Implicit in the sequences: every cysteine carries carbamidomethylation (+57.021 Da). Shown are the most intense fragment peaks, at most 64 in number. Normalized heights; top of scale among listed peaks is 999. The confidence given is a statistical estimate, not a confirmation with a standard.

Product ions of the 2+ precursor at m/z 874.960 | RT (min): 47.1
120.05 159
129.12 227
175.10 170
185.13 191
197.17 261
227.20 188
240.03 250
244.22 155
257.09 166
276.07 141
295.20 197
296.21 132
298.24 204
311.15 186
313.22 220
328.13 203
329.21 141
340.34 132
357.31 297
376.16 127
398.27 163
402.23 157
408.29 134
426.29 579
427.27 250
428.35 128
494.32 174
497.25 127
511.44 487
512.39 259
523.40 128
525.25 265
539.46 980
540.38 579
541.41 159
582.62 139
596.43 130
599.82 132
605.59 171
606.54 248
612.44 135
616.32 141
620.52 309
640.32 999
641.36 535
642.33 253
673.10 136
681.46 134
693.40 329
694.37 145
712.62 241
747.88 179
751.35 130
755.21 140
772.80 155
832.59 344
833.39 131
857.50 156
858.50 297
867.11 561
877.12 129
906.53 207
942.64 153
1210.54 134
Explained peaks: [(640.32, "y5"), (539.46, "b5"), (426.29, "b4"), (641.36, "y5 iso1"), (511.44, "a5"), (693.40, "b7"), (525.25, "y4-H2O"), (313.22, "b3"), (295.20, "b3-H2O"), (175.10, "y1"), (398.27, "a4"), (694.37, "b7 iso1"), (755.21, "y6"), (1210.54, "y11"), (408.29, "b4-H2O")]
What it could be: {"KALLIPGDVSDPAHCR": "high"}
Modifications: only the fixed ones; Chemical formula: C75H125N23O23S; Precursor neutral mass: 1747.905 Da

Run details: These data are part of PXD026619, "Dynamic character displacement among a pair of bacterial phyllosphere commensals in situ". Organisms in this study: Rhizobium sp. Leaf68 and Sphingomonas sp. Leaf257. The proteins were cleaved with trypsin. Instrument = Orbitrap Fusion; fragmentation = HCD. Fragment m/z values are accurate only to about 0.5.